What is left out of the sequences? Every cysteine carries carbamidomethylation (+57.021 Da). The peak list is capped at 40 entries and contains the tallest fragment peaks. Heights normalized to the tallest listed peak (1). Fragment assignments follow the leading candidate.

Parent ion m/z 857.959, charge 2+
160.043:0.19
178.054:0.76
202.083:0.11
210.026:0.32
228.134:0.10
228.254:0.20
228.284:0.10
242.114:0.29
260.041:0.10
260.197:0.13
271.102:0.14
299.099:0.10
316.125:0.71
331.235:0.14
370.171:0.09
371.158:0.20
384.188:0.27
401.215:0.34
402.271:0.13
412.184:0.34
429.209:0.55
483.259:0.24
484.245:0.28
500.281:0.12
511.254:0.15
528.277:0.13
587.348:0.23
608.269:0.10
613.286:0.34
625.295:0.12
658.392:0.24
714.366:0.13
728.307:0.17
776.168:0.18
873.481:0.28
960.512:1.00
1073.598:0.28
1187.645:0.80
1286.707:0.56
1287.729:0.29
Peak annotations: b3 (202.083) | int. NI (228.134) | y2 (260.197) | b4-NH3 (299.099) | b4 (316.125) | y3 (331.235) | a5 (401.215) | y4 (402.271) | b5-NH3 (412.184) | b5 (429.209) | a6 (500.281) | b6-NH3 (511.254) | b6 (528.277) | y6 (587.348) | b7-NH3 (625.295) | y7 (658.392) | y9 (873.481) | y10 (960.512) | y11 (1073.598) | y12 (1187.645) | y13 (1286.707)
Possible sequences:
1. SGGNIVNISSQAGQAALK 99%
Formula: C71H123N23O26
Calculated mass: 1713.9010 Da
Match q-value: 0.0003
Observed mass: 1713.903 Da
Residues whose order the peaks leave open: S1-G3, S10-Q11, G13-Q14, L17-K18

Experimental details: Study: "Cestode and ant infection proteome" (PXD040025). The sample originates from Temnothorax nylanderi. Digestion: trypsin. These are HCD spectra acquired on Q Exactive HF.